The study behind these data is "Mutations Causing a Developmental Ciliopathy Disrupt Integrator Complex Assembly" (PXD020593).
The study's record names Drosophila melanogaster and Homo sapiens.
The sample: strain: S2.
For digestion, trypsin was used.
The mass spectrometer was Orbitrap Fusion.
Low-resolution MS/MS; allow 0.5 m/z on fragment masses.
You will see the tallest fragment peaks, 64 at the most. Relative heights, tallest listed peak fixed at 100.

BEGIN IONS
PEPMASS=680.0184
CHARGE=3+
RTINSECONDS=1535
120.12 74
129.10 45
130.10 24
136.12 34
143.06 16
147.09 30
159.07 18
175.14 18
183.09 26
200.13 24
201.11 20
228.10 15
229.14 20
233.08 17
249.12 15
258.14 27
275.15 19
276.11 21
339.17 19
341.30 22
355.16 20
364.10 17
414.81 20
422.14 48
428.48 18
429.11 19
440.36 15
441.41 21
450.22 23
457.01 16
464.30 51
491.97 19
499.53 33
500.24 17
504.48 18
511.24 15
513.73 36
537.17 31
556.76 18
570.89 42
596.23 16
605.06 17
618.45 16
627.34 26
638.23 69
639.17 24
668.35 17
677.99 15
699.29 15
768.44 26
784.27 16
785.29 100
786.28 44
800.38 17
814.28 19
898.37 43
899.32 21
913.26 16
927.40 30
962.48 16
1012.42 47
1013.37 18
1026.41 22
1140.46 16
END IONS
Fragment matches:
147.09 → y1
275.15 → y2
422.14 → y3
537.17 → y4
638.23 → y5
785.29 → y6
898.37 → y7
1012.42 → y8
556.76 → y9 2+
784.27 → y13 2+
229.14 → b2
355.16 → b6 2+
927.40 → b8
464.30 → b8 2+
1026.41 → b9
513.73 → b9 2+
1140.46 → b10
570.89 → b10 2+
627.34 → b11 2+
129.10 → y1-H2O
339.17 → b3-H2O
618.45 → b11-H2O 2+
120.12 → immonium F
639.17 → y5 iso1
786.28 → y6 iso1
899.32 → y7 iso1
1013.37 → y8 iso1
Likeliest peptide: LDKNHTFAVNLFTDFQK (prob. 0.99)
Modifications: none | Elemental formula: C94H140N24O27 | Precursor neutral mass: 2037.033 Da | Order not fixed by the main ion series: L1-D2, K3-N4, H5-T6, F7-A8